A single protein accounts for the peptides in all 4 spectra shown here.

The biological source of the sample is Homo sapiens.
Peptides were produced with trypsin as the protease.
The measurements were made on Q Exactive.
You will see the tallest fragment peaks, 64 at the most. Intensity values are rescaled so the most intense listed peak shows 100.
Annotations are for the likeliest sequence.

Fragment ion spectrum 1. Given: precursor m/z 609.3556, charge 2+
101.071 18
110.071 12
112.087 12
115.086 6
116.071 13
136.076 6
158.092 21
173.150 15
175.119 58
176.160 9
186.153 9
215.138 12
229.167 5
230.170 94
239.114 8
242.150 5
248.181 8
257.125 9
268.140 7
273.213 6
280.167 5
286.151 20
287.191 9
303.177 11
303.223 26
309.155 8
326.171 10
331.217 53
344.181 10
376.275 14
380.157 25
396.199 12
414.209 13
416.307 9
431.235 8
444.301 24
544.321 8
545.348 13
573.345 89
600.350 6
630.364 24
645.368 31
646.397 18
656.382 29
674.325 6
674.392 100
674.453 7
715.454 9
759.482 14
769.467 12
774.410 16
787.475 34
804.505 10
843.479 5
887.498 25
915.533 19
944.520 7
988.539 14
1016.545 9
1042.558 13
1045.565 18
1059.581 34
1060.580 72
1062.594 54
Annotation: y1 (175.119); y2 (303.177); y3 (431.235); y4 (544.321); y5 (645.368); y6 (774.410); y7 (887.498); b1 (331.217); b2 (444.301); b3 (573.345); b4 (674.392); b5 (787.475); b6 (915.533); y1-NH3 (158.092); y2-NH3 (286.151); y3-NH3 (414.209); b4-H2O (656.382); b5-H2O (769.467); a1 (303.223); a2 (416.307); a3 (545.348); a4 (646.397); a5 (759.482); precursor-H2O++ (600.350); int TL (215.138); int LQ (242.150); int QQ (257.125); int LET-H2O (326.171); int LET (344.181); Imm-Q (101.071); Imm-R-NH3 (112.087); whole tag (230.170)
Best hit: (tmt)-TLETLQQR (confidence 99%)

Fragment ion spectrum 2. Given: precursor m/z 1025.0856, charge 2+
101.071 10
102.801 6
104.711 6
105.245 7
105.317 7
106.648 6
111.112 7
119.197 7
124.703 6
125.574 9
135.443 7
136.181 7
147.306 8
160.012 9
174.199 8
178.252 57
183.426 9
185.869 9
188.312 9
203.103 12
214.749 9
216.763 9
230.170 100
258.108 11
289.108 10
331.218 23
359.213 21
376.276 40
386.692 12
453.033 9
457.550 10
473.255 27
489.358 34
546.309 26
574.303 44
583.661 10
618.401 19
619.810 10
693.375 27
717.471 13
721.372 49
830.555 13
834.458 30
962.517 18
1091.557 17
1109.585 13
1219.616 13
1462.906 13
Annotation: y1 (376.276); y2 (489.358); y3 (618.401); y4 (717.471); y5 (830.555); b1 (359.213); b2 (473.255); b3 (574.303); b4 (721.372); b5 (834.458); b6 (962.517); b7 (1091.557); b8 (1219.616); a1 (331.218); a3 (546.309); a4 (693.375); int QE (258.108); Imm-Q (101.071); whole tag (230.170)
Best hit: (tmt)-ENTFLQEQLVELK(tmt) (confidence 99%)

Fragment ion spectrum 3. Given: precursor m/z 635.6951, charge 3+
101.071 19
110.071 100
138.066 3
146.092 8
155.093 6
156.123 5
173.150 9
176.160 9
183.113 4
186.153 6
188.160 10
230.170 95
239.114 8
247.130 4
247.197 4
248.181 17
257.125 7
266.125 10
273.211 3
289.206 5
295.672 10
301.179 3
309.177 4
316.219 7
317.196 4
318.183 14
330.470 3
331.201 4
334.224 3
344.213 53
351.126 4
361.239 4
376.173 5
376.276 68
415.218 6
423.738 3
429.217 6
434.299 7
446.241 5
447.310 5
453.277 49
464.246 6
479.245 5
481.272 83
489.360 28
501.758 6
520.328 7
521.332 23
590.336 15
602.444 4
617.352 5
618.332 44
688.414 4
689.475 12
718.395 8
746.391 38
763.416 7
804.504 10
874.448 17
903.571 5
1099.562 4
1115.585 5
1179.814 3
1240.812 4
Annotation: y1 (376.276); y2 (489.360); y3 (602.444); y4 (689.475); y5 (804.504); y6 (903.571); b1 (344.213); b2 (481.272); b3 (618.332); b4 (746.391); b5 (874.448); b6++ (501.758); b2-NH3 (464.246); b5-NH3++ (429.217); a1 (316.219); a2 (453.277); a3 (590.336); a4 (718.395); int QQ (257.125); int HQ (266.125); int VDSI (415.218); Imm-Q (101.071); Imm-H (110.071); whole tag (230.170)
Best hit: (tmt)-NHHQQQVDSIIK(tmt) (confidence 99%)

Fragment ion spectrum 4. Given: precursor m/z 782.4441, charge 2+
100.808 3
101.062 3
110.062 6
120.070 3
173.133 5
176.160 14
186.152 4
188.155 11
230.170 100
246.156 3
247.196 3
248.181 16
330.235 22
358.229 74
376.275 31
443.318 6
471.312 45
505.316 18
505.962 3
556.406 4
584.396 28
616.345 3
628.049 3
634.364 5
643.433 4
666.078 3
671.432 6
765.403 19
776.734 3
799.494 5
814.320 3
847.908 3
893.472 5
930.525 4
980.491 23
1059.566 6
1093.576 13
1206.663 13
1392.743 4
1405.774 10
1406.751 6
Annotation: y1 (376.275); y2 (505.316); y3 (634.364); y4 (765.403); y5 (893.472); y6 (980.491); y7 (1093.576); y8 (1206.663); b1 (358.229); b2 (471.312); b3 (584.396); b4 (671.432); b5 (799.494); b6 (930.525); b7 (1059.566); y3-H2O (616.345); a1 (330.235); a2 (443.318); a3 (556.406); a4 (643.433); whole tag (230.170)
Best hit: (tmt)-QLLSQMEEK(tmt) (confidence 99%)

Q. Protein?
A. Golgin subfamily A member 4 (GOLGA4, Q13439).